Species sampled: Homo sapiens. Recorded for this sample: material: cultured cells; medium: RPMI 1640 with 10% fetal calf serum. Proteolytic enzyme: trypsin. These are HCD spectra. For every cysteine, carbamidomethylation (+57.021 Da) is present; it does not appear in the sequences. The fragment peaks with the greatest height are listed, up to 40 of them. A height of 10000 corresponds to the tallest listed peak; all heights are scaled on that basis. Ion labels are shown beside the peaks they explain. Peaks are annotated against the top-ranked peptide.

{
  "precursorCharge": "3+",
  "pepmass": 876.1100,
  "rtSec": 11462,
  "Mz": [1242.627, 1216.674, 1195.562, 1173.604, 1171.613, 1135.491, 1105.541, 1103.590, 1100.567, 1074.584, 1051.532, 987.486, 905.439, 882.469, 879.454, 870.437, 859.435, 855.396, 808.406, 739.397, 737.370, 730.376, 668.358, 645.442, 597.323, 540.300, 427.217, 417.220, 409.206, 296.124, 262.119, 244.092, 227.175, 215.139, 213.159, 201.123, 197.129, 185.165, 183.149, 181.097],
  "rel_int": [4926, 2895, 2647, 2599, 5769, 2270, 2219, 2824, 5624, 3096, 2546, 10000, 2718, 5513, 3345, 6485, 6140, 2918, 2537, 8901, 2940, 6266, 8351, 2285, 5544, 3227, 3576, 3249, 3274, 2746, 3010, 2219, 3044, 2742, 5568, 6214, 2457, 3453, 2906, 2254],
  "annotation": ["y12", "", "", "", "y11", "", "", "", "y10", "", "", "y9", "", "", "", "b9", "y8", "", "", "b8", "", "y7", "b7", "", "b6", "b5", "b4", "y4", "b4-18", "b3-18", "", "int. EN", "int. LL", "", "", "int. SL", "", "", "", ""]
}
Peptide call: [Acetyl]-PSSLLGAAMPASTSAAALQEALENAGR
Posterior probability: 99%
Elemental formula: C110H184N32O40S
Calculated monoisotopic mass: 2625.3068 Da
Error: +0.5 ppm
Share of listed intensity explained: 59%
Bonds covered: 13 of 26
Source protein: Nuclear pore complex protein Nup155 (NUP155, O75694)
Protein's organism: Homo sapiens
Neutral mass: 2625.308 Da